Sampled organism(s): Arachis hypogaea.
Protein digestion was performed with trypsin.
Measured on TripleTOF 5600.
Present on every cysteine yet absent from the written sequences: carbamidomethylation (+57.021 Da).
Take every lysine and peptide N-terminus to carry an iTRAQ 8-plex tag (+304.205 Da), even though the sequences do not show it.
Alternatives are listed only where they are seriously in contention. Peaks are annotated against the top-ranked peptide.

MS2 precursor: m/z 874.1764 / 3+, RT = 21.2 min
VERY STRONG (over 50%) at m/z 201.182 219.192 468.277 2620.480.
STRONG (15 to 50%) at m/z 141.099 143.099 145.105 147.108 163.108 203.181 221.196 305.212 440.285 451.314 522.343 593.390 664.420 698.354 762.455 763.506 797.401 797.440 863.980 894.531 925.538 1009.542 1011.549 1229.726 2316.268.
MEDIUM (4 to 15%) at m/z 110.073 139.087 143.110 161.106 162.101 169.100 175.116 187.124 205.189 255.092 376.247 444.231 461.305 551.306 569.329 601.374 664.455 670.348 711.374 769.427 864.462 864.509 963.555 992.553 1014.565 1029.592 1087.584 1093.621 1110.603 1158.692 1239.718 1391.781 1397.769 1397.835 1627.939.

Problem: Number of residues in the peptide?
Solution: It has 16 residues.

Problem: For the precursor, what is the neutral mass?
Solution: 2619.507 Da. Working: subtract the proton mass 1.00728 from the m/z, then multiply by 3.

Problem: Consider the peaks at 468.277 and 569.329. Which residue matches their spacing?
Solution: The separation is 101.052, consistent with threonine (T) at residue mass 101.048.

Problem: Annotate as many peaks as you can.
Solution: {"y1": 451.314, "y3": 593.390, "y4": 664.420, "y5": 763.506, "y6": 894.531, "y8": 1110.603, "y11": 1391.781, "b1": 468.277, "b2": 569.329, "b3": 698.354, "b4": 797.440, "b5": 1229.726, "b7": 1397.835, "b10^2": 863.980, "b13^2": 1014.565, "y7-17": 992.553, "b2-18": 551.306, "a1": 440.285, "cleaved tag": 305.212}

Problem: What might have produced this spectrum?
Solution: YTEVKPALTN(deam)MVAAAK (0.98)

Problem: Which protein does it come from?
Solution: 5-methyltetrahydropteroyltriglutamate--homocysteine S-methyltransferase (Ahy_B06g084100, A0A444YR86), residues 778 to 793; the same sequence is also encoded elsewhere (other genes: 1).